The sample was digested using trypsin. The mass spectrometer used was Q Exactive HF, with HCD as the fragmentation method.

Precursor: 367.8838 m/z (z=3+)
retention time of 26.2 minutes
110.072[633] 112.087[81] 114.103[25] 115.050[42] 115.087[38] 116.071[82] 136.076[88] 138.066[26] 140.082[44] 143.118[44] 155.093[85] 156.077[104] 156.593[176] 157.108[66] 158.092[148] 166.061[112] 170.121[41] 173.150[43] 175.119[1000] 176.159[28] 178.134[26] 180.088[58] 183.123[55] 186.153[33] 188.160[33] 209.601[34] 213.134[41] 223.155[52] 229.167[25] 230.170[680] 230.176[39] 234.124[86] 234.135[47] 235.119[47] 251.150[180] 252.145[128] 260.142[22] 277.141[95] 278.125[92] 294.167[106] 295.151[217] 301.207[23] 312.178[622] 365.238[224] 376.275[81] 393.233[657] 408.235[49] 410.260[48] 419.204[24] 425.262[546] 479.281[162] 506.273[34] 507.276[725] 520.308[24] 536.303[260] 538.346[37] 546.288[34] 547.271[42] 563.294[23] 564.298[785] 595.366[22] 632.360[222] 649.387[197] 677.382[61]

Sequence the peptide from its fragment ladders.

Precursor record: m/z 367.8838 | charge 3+ | neutral mass 1100.630 Da.

y ions read from the C-terminal end; the starting point is water plus a proton (19.018):
y1 175.119: +156.101 = R
y2 312.178: +137.059 = H
y3 425.262: +113.084 = L/I
y4 538.346: +113.084 = L/I
y5 595.366: +57.020 = G
Whole peptide (MH+) minus the last y ion: 506.27 = possibly N + Y, after taking off the terminal +229.16

Start at 1.007 (a proton) and follow the b series from the N-terminus:
b1 393.233: +392.226 = Y with the terminal +229.16
b2 507.276: +114.043 = N
b3 564.298: +57.022 = G
b4 677.382: +113.084 = L/I
Gap between the last b ion and the whole peptide (MH+, less water): 406.24 = residues not identified by this step

[+229.1629]-YNGLIHR is the matched peptide, and its calculated mass is 1100.629 Da. Telling L from I takes more than these masses.

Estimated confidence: very high, 99%
Ion assignments:
ion	m/z
imm. H	110.07
imm. R-17	112.09
imm. Y	136.08
y(2)^2	156.59
y(1)-18	157.11
y(1)-17	158.09
y(1)	175.12
y(3)^2	213.13
internal IH-28	223.16
cleaved tag	230.17
internal IH	251.15
y(2)-18	294.17
y(2)-17	295.15
y(2)	312.18
a(1)	365.24
b(1)	393.23
y(3)-17	408.24
y(3)	425.26
a(2)	479.28
b(2)	507.28
a(3)	536.30
y(4)	538.35
b(3)-18	546.29
b(3)-17	547.27
b(3)	564.30
y(5)	595.37
a(4)	649.39
b(4)	677.38